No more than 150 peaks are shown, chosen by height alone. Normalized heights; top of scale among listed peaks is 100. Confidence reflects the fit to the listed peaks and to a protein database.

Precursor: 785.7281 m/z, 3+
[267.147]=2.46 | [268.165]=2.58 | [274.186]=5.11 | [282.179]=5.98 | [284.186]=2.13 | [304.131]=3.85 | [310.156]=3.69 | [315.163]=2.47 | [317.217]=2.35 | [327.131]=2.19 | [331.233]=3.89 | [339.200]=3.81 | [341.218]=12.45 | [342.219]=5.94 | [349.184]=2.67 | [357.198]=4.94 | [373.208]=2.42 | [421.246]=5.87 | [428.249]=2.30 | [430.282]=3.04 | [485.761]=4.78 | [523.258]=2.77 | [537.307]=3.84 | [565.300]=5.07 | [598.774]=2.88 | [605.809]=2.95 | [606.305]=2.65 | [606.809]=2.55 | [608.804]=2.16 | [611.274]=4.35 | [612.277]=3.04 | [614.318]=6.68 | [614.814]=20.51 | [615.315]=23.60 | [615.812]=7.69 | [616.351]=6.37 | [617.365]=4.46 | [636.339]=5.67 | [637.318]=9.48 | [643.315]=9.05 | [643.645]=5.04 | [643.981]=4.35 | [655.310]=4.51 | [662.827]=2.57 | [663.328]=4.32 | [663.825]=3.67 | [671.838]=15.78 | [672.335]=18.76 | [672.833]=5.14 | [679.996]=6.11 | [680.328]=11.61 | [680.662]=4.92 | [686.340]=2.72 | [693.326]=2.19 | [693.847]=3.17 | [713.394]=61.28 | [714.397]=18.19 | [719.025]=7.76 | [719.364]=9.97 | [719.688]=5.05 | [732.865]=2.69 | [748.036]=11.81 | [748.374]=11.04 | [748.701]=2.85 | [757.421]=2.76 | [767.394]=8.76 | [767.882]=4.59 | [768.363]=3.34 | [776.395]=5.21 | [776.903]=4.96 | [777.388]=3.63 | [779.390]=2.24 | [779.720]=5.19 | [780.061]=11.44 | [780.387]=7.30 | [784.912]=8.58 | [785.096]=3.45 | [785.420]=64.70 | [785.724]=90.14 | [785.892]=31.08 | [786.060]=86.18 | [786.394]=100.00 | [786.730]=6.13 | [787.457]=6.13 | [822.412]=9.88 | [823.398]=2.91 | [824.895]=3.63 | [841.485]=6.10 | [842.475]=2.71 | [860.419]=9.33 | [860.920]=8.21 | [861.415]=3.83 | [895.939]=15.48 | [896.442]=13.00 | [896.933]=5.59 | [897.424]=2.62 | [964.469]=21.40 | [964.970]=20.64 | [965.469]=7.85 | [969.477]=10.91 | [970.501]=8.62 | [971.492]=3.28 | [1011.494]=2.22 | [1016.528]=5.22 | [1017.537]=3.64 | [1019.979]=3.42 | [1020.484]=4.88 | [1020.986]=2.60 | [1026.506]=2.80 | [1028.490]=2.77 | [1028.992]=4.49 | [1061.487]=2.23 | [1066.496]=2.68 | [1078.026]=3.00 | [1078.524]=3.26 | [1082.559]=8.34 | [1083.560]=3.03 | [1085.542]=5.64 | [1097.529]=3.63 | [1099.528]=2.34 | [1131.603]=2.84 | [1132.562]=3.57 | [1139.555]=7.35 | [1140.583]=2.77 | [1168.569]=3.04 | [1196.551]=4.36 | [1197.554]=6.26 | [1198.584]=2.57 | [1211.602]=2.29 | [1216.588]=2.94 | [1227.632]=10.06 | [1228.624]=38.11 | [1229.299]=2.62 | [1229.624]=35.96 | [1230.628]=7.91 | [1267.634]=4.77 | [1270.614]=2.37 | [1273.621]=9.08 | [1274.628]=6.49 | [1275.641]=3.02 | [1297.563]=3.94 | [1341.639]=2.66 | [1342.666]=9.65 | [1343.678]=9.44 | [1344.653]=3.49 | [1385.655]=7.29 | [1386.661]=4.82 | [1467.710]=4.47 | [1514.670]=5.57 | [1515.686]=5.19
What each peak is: 430.282: y4+; 616.351: y6+; 713.394: y7+; 357.198: y7++; 841.485: y8+; 421.246: y8++; 485.761: y9++; 1085.542: y10+; 1216.588: y11+; 608.804: y11++; 1273.621: y12+; 637.318: y12++; 693.847: y13++; 767.394: y14++; 824.895: y15++; 860.419: y16++; 895.939: y17++; 964.469: y18++; 1028.490: y19++; 1078.026: y20++; 719.025: y20+++; 748.036: y21+++; 428.249: b4+; 565.300: b5+; 636.339: b6+; 822.412: b8+; 969.477: b9+; 1082.559: b10+; 1270.614: b12+; 1385.655: b13+; 693.326: b13++; 1514.670: b14+; 1198.584: y11-H2O+; 1019.979: y19-NH3++; 282.179: b3-H2O+; 310.156: b6-NH3++; 779.720: precursor-H2O+++; 780.061: precursor-NH3+++; 785.724: precursor+++; 315.163: internal SVQ; 714.397: y7+ 13C; 719.364: y20+++ 13C; 748.374: y21+++ 13C; 786.060: precursor+++ 13C; 786.394: precursor+++ 13C2; 786.730: precursor+++ 13C3; 860.920: y16++ 13C; 861.415: y16++ 13C2; 896.442: y17++ 13C; 964.970: y18++ 13C; 965.469: y18++ 13C2; 1020.484: y19-NH3++ 13C; 1020.986: y19-NH3++ 13C2; 1028.992: y19++ 13C; 1078.524: y20++ 13C; 1083.560: b10+ 13C; 1274.628: y12+ 13C; 1275.641: y12+ 13C2; 1386.661: b13+ 13C; 1515.686: b14+ 13C
Top hit: ISVQHAADFIGMDEKPGEALAR, probability 0.99
Modified residues: none
Chemical formula: C102H163N29O33S
Calculated monoisotopic mass: 2354.1689 Da
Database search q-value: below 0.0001
Species: Myxococcus xanthus
Observed mass: 2354.162 Da

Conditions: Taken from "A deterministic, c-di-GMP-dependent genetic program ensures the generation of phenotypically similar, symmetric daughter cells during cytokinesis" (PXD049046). Source species: Myxococcus xanthus. Recorded for this sample: material: cells; treatment: biotin 100 µM and cephalexin 35 µg/ml; time: 4 h; medium: 1% CTT liquid medium; extract: streptavidin enrichment of biotinylated proteins, on-bead tryptic digest. The digest was prepared with trypsin. Run on Orbitrap Exploris 480, fragmented with HCD.